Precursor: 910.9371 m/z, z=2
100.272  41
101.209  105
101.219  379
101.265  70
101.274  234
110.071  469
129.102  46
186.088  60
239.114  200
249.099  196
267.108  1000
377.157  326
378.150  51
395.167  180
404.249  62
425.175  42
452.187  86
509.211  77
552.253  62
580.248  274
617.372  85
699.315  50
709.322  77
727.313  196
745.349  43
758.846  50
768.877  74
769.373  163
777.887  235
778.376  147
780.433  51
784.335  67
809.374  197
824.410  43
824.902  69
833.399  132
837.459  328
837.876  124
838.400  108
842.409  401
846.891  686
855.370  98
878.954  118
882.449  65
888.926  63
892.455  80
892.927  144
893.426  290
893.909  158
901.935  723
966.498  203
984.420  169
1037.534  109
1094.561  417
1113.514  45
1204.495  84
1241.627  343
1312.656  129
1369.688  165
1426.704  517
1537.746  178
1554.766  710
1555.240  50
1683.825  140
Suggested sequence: HEQGGAFGAEGYGRVTGK
Match probability: 99%
Elemental formula: C78H117N25O26 | Calculated mass: 1819.8602 Da | Intensity explained: 75% | Protein: Acetolactate synthase (Amuc_1650, B2UM25) | Protein positions: 62-79 | Species: Akkermansia muciniphila | Measured neutral mass: 1819.860 Da
Marked peaks:
100.272  41 "unknown"
101.209  105 "unknown"
101.219  379 "unknown"
101.265  70 "unknown"
101.274  234 "unknown"
110.071  469 "imm. H"
129.102  46 "y1-18"
186.088  60 "internal QG"
239.114  200 "a2"
249.099  196 "b2-18"
267.108  1000 "b2"
377.157  326 "b3-18"
378.150  51 "unknown"
395.167  180 "b3"
404.249  62 "y4"
425.175  42 "unknown"
452.187  86 "b4"
509.211  77 "b5"
552.253  62 "a6"
580.248  274 "b6"
617.372  85 "y6"
699.315  50 "a7"
709.322  77 "b14^2"
727.313  196 "b7"
745.349  43 "unknown"
758.846  50 "b15^2"
768.877  74 "y16-18^2"
769.373  163 "y16-17^2"
777.887  235 "y16^2"
778.376  147 "unknown"
780.433  51 "y7"
784.335  67 "b8"
809.374  197 "b16^2"
824.410  43 "unknown"
824.902  69 "unknown"
833.399  132 "y17-18^2"
837.459  328 "y8"
837.876  124 "b17^2"
838.400  108 "unknown"
842.409  401 "y17^2"
846.891  686 "unknown"
855.370  98 "b9"
878.954  118 "unknown"
882.449  65 "unknown"
888.926  63 "unknown"
892.455  80 "unknown"
892.927  144 "unknown"
893.426  290 "unknown"
893.909  158 "unknown"
901.935  723 "precursor-18^2"
966.498  203 "y9"
984.420  169 "b10"
1037.534  109 "y10"
1094.561  417 "y11"
1113.514  45 "unknown"
1204.495  84 "b12"
1241.627  343 "y12"
1312.656  129 "y13"
1369.688  165 "y14"
1426.704  517 "y15"
1537.746  178 "y16-17"
1554.766  710 "y16"
1555.240  50 "unknown"
1683.825  140 "y17"

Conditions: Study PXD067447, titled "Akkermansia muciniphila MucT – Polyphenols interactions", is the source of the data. The sample derives from Akkermansia muciniphila ATCC BAA-835. Sample conditions: strain: MucT (ATCC BAA-835); material: cells; medium: basal medium; treatment: vehicle control; time: 12 h. Proteolytic enzyme: trypsin. Setup: Orbitrap Exploris 480, HCD.